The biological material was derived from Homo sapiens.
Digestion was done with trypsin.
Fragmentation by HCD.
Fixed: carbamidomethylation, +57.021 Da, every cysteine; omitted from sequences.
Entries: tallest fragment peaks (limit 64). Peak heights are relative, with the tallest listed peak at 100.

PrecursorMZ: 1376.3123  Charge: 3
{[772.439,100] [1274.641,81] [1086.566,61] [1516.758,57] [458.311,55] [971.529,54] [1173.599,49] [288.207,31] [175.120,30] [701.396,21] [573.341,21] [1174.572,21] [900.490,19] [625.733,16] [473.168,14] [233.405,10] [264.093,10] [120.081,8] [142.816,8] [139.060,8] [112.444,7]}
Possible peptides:
- ANDQDIGENAQSSYDIIDGDGTALFEITSDAQAQDGIIR | 90%
Elemental formula: C172H268N48O70
Monoisotopic mass: 4125.8887 Da
Error: +6.4 ppm
Organism: Homo sapiens
Observed mass: 4125.915 Da
Peak annotations:
- 120.081: immonium F
- 175.120: y1
- 288.207: y2
- 458.311: y4
- 473.168: NDQD internal
- 573.341: y5
- 701.396: y6
- 772.439: y7
- 900.490: y8
- 971.529: y9
- 1086.566: y10
- 1173.599: y11
- 1274.641: y12
- 1516.758: y14